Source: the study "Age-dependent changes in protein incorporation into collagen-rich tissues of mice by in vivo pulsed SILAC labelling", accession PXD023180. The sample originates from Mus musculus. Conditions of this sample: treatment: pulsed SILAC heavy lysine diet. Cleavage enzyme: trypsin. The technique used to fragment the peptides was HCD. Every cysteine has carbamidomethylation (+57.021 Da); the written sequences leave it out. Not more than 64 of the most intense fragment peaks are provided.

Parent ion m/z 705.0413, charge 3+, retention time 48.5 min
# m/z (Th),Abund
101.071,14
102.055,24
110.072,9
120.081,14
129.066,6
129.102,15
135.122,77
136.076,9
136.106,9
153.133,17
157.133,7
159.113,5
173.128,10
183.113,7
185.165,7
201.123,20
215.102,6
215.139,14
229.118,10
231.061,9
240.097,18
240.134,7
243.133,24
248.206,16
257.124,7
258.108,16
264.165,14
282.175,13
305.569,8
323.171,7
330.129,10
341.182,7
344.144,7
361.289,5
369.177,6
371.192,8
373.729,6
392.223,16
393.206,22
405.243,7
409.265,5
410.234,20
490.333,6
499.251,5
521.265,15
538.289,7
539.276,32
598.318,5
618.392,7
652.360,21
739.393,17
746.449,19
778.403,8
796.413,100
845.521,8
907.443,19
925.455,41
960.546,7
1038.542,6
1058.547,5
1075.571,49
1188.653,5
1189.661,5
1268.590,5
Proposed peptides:
* IK[Label:13C(6)]LEQQVDDLEGSLEQEK[Label:13C(6)]: 0.99
Formula: C77[13C]12H149N23O35
Calculated mass: 2112.0989 Da
Mass error: +1.5 ppm
Matched intensity: 87%
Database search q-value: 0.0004
Precursor neutral mass: 2112.102 Da
Peaks accounted for: imm(Q) = 101.071, imm(E) = 102.055, y1-18 = 135.122, y1-17 = 136.106, y1 = 153.133, internal-SL-28 = 173.128, internal-SL-18 = 183.113, internal-SL = 201.123, internal-VD = 215.102, internal-LE-28 = 215.139, internal-DL = 229.118, internal-DD = 231.061, internal-EQ-18 = 240.097, internal-LE = 243.133, b2 = 248.206, internal-QQ = 257.124, internal-EQ = 258.108, y2-18 = 264.165, y2 = 282.175, internal-VDD = 330.129, internal-DDL = 344.144, b3 = 361.289, internal-LEQ = 371.192, b6^2+ = 373.729, y3-18 = 392.223, y3-17 = 393.206, y3 = 410.234, b4 = 490.333, internal-LEQQ = 499.251, y4-18 = 521.265, b9^2+ = 538.289, y4 = 539.276, b5 = 618.392, y5 = 652.360, y6 = 739.393, b6 = 746.449, y7-18 = 778.403, y7 = 796.413, b7 = 845.521, y8-18 = 907.443, y8 = 925.455, b8 = 960.546, y9 = 1038.542, b9-17 = 1058.547, b9 = 1075.571, b10 = 1188.653, b10 iso1 = 1189.661, y11 = 1268.590